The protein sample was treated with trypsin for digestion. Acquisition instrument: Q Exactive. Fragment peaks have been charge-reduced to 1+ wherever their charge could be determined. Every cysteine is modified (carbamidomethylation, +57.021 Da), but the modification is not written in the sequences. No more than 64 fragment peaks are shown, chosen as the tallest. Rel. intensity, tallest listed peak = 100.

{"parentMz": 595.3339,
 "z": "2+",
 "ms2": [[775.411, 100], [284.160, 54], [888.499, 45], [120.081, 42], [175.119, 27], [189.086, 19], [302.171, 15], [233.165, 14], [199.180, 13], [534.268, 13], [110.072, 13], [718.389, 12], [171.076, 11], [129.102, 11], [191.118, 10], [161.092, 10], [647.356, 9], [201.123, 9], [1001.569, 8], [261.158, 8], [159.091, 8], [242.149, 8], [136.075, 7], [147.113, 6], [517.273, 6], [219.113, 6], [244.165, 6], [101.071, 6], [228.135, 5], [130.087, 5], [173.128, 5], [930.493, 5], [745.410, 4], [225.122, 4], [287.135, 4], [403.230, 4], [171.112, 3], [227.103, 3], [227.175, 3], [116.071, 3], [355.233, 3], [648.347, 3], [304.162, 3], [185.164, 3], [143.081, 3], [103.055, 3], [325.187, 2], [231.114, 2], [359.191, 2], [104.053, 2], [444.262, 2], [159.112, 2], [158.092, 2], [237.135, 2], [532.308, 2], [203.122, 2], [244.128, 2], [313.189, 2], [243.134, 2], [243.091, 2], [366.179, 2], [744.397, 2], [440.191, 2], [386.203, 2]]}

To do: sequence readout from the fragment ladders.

The 2+ precursor at m/z 595.3339 corresponds to a neutral mass of 1188.653 Da.

The y series is read from the C-terminus and starts from water plus a proton (19.018):
y1 175.119: +156.101 = R
y2 304.162: +129.043 = E
y3 403.230: +99.068 = V
y4 534.268: +131.038 = M
y5 647.356: +113.088 = L/I
y6 718.389: +71.033 = A
y7 775.411: +57.022 = G
y8 888.499: +113.088 = L/I
y9 1001.569: +113.070 = L/I
Remainder from the last y ion to MH+: 188.09 = a gap that could be S + T

b ladder (N-terminus first), start = proton (1.007):
b2 189.086: +188.079 = a gap that could be G + M, or S + T
b3 302.171: +113.085 = L/I

Sequence with mass gaps: [188.079 Da]LLGALMVER. I and L are not distinguished.

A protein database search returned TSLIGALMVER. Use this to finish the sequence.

- TS: calculated 188.080, observed 188.079
Its calculated mass is 1188.654 Da, and the precursor gives 1188.653.

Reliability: secure
Assignments:
ion	m/z
immonium M	104.05
y1-17	158.09
a2	161.09
b2-18	171.08
internal IG	171.11
internal SL-28	173.13
y1	175.12
b2	189.09
internal LI-28	199.18
internal SL	201.12
internal MV-28	203.12
internal LI	227.18
internal MV	231.11
internal IGA	242.15
b3-18	284.16
y2-17	287.14
b3	302.17
y2	304.16
internal LIGA	355.23
y3-17	386.20
y3	403.23
y4	534.27
y5	647.36
y6	718.39
y7	775.41
y8	888.50
y9	1001.57